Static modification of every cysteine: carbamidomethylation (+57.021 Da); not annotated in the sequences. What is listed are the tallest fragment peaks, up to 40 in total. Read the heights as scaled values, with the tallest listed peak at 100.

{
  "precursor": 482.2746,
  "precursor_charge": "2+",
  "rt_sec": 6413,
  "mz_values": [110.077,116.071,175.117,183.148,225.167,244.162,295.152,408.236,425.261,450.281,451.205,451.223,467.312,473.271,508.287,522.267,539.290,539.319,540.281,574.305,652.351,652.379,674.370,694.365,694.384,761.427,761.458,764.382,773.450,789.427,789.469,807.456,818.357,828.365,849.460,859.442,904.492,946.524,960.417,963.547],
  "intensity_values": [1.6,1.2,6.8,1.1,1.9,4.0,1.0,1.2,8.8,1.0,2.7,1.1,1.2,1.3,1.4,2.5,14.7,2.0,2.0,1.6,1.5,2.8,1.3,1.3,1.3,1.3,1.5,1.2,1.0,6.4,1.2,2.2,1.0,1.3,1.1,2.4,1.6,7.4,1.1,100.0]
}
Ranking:
1) RIGPDLHR (confidence 99%)
Molecular formula: C41H70N16O11; Monoisotopic mass: 962.5410 Da; Error: -6.6 ppm; Matched intensity: 76%; Bonds covered: 6 of 7; Measured neutral mass: 962.535 Da; Order not fixed by the main ion series: G3-P4
Ions assigned: 175.12: y1; 425.26: y3; 540.28: y4; 694.37: y6; 807.46: y7; 539.29: b5; 652.38: b6; 789.43: b7; 295.15: y2-NH3; 408.24: y3-NH3; 522.27: b5-NH3; 473.27: prec-H2O^2; 963.55: prec

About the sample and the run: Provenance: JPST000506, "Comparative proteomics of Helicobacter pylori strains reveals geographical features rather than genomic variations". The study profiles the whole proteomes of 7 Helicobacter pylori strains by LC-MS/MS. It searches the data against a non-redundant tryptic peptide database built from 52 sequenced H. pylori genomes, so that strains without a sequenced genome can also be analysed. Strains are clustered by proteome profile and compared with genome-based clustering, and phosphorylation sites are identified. The protease used was trypsin.